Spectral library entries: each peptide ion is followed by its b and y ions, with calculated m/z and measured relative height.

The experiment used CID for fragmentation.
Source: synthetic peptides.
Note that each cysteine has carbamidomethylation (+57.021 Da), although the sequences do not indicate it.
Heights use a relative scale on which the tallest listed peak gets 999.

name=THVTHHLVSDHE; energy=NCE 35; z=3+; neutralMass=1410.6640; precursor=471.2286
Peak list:
(148.060 : 20) <y_1+>
(239.114 : 230) <b_2+>
(285.119 : 70) <y_2+>
(338.182 : 120) <b_3+>
(350.169 : 20) <y_6++>
(357.178 : 210) <b_6++>
(400.146 : 170) <y_3+>
(413.720 : 250) <b_7++>
(418.698 : 280) <y_7++>
(439.230 : 70) <b_4+>
(487.178 : 170) <y_4+>
(506.770 : 20) <b_9++>
(537.752 : 220) <y_9++>
(564.283 : 220) <b_10++>
(576.289 : 140) <b_5+>
(586.247 : 320) <y_5+>
(587.286 : 999) <y_10++>
(632.813 : 170) <b_11++>
(655.815 : 10) <y_11++>
(699.331 : 180) <y_6+>
(713.348 : 50) <b_6+>
(836.390 : 50) <y_7+>

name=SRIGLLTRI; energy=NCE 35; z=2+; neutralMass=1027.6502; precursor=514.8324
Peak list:
(244.140 : 333) <b_2+>
(449.285 : 999) <b_8++>
(502.335 : 333) <y_4+>
(640.414 : 500) <b_6+>
(672.440 : 833) <y_6+>
(741.462 : 333) <b_7+>
(785.524 : 999) <y_7+>

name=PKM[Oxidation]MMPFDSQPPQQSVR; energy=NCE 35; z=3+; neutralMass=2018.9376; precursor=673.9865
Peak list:
(245.143 : 10) <y_4++>
(357.698 : 70) <y_6++>
(361.219 : 50) <y_3+>
(406.225 : 999) <y_7++>
(440.200 : 20) <b_7++>
(470.254 : 20) <y_8++>
(489.278 : 50) <y_4+>
(497.713 : 120) <b_8++>
(504.231 : 20) <b_4+>
(513.770 : 10) <y_9++>
(541.229 : 30) <b_9++>
(571.283 : 10) <y_10++>
(605.259 : 549) <b_10++>
(617.337 : 50) <y_5+>
(635.271 : 240) <b_5+>
(644.818 : 20) <y_11++>
(653.785 : 50) <b_11++>
(693.344 : 140) <y_12++>
(714.389 : 170) <y_6+>
(732.324 : 20) <b_6+>
(758.864 : 10) <y_13++>
(766.341 : 30) <b_13++>
(811.442 : 889) <y_7+>
(830.370 : 50) <b_14++>
(873.886 : 10) <b_15++>
(879.393 : 30) <b_7+>
(897.902 : 20) <y_15++>
(923.420 : 20) <b_16++>
(939.501 : 20) <y_8+>
(994.419 : 50) <b_8+>
(1026.533 : 40) <y_9+>
(1081.452 : 20) <b_9+>
(1141.560 : 20) <y_10+>
(1209.510 : 240) <b_10+>